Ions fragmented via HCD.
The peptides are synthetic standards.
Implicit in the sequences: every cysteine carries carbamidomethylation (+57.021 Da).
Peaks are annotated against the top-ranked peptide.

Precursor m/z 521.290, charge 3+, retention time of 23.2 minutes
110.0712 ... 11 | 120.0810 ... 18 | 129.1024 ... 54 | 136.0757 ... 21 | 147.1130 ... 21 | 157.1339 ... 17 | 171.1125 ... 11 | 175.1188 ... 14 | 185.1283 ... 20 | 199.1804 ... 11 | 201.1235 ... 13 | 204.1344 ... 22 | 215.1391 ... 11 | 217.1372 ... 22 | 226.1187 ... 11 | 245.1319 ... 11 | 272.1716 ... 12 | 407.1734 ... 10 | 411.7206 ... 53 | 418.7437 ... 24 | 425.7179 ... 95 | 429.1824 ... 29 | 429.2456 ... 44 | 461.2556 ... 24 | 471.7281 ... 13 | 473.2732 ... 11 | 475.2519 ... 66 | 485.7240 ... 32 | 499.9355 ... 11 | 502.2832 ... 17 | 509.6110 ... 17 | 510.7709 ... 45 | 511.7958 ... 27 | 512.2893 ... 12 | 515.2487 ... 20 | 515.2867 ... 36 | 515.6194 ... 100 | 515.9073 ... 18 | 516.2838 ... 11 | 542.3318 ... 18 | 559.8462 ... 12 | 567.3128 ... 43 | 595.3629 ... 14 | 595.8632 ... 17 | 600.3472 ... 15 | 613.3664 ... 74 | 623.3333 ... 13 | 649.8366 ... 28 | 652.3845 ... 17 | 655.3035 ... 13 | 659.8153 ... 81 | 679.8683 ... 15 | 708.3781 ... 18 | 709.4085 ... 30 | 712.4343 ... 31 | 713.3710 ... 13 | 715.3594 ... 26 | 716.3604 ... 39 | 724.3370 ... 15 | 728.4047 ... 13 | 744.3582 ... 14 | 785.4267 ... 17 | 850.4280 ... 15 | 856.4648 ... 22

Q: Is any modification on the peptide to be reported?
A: No, nothing to report.

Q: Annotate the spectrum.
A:
147.1130	y1 +K
204.1344	y2 +G
429.2456	y4 +PQ
542.3318	y5 +L
613.3664	y6 +A
712.4343	y7 +V
559.8462	y10^2 +RLH
595.3629	y11^2 +A
652.3845	y12^2 +N
709.4085	y13^2 +N
473.2732	y13^3
502.2832	y14^3 +S
713.3710	b7
850.4280	b8 +H
425.7179	b8^2
475.2519	b9^2 +V
510.7709	b10^2 +A
567.3128	b11^2 +L
679.8683	b13^2 +PQ
708.3781	b14^2 +G
129.1024	y1-H2O
515.2867	p-H2O^3
515.6194	p-NH3^3
157.1339	AL-CO internal
171.1125	VA internal
185.1283	AL internal
226.1187	PQ internal
110.0712	imm H
595.8632	y11^2 isotope

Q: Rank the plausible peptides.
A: GSNNARLHVALPQGK
Confidence: high, 99%